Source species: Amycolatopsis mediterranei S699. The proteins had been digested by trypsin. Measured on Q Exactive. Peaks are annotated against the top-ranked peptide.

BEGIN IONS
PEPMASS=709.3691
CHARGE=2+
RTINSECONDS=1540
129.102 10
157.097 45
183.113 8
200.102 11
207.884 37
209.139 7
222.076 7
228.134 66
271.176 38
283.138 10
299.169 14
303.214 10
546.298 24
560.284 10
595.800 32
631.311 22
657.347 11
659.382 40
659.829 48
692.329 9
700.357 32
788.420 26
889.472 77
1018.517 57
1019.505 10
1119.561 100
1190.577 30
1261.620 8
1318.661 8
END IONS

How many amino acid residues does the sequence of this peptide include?
13 amino acid residues.

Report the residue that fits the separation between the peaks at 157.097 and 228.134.
The match is alanine (A): gap 71.037, residue mass 71.037.

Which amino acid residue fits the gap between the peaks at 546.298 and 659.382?
Subtraction gives 113.084, which matches the residue mass of leucine or isoleucine (L/I) (113.084).

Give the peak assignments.
y2	303.214
y4	546.298
y5	659.382
y6	788.420
y7	889.472
y8	1018.517
y9	1119.561
y9++	560.284
y10	1190.577
y10++	595.800
y11	1261.620
y11++	631.311
y12	1318.661
y12++	659.829
b2	157.097
b3	228.134
b4	299.169
a2	129.102
a4	271.176
parent-H2O++	700.357
int GAA	200.102

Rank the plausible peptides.
VGAATETELNERK
Assignment confidence: near certain, 99%